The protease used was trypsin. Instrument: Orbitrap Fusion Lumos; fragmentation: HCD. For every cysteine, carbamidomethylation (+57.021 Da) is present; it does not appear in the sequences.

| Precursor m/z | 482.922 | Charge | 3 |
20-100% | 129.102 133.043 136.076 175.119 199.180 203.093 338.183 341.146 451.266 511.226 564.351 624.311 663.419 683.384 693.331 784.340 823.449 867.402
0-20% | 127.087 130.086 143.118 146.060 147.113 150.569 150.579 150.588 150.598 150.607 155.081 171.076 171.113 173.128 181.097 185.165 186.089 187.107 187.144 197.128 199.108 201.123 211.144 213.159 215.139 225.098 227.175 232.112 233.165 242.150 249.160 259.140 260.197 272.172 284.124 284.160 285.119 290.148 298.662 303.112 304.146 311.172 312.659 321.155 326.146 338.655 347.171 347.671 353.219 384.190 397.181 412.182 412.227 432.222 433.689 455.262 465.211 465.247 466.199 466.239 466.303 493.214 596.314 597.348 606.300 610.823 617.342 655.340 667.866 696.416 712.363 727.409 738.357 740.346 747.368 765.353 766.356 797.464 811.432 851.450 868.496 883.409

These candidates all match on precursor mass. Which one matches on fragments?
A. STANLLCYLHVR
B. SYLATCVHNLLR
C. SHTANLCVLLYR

Chosen: C (SHTANLCVLLYR). Matched ions (b and y): 1 for A, 1 for B and 15 for C.

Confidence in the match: 99%
Identified fragments: immonium C(cam) = 133.043, immonium Y = 136.076, y1 = 175.119, VL-CO internal = 185.165, AN internal = 186.089, LL-CO internal = 199.180, VL internal = 213.159, b2 = 225.098, LL internal = 227.175, b6-NH3++ = 304.146, b6++ = 312.659, y2-NH3 = 321.155, b3 = 326.146, y2 = 338.183, b4 = 397.181, y6++ = 412.227, y3 = 451.266, b5-H2O = 493.214, b5 = 511.226, y4 = 564.351, a6 = 596.314, b6-H2O = 606.300, b6 = 624.311, y5 = 663.419, b7 = 784.340, y6 = 823.449, b8 = 883.409